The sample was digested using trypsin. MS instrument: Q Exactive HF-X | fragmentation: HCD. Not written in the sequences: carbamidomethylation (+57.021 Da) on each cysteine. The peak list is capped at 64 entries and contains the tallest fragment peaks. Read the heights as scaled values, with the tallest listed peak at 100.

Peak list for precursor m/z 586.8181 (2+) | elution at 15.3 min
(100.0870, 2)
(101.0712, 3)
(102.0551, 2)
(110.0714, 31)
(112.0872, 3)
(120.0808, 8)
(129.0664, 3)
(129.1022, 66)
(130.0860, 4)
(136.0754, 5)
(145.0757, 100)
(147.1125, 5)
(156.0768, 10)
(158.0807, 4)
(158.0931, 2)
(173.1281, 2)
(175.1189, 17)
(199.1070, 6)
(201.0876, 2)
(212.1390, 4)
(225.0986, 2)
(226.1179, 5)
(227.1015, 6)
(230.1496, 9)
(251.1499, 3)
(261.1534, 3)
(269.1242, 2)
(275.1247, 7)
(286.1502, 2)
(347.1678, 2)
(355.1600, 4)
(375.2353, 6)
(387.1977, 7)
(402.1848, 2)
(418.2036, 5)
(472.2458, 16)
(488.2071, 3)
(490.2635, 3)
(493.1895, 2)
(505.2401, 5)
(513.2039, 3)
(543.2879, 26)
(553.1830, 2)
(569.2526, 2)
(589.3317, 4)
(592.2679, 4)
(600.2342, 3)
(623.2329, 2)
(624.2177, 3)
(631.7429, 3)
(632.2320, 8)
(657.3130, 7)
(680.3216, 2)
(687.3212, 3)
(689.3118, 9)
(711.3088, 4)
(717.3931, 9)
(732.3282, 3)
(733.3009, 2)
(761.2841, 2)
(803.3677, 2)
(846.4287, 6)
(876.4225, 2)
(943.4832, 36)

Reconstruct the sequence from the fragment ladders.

Neutral mass 1171.622 Da (precursor m/z 586.8181, 2+).

Series: y; read from: C-terminus; start: water plus a proton (19.018):
y1 175.1189: +156.1011 = R
y3 375.2353: +200.1164 = a gap that fits L/I + S, or T + V (order open)
y4 490.2635: +115.0282 = D
y5 589.3317: +99.0682 = V
y6 717.3931: +128.0614 = Q
y7 846.4287: +129.0356 = E
y8 943.4832: +97.0545 = P
How far from the last y ion to MH+? 229.15 = a gap that fits K + T (order open)

That gives (229.15 Da)PEQVD(200.1164 Da)R; these steps do not settle the rest.

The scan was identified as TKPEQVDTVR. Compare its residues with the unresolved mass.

229.15 Da is TK, whose residues add up to 229.143.
200.1164 Da is TV, whose residues add up to 200.116.
Peptide mass: 1171.620 Da (calculated).

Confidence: confident, 99%
Marked peaks:
ion	m/z
y1	175.1189
y3	375.2353
y4	490.2635
y5	589.3317
y6	717.3931
y7	846.4287
y8	943.4832
y8(2+)	472.2458
b2	230.1496
y1-NH3	158.0931
b2-H2O	212.1390
internal-PEQ	355.1600
internal-PEQVD	569.2526
immonium Q	101.0712
immonium E	102.0551
immonium R-NH3	112.0872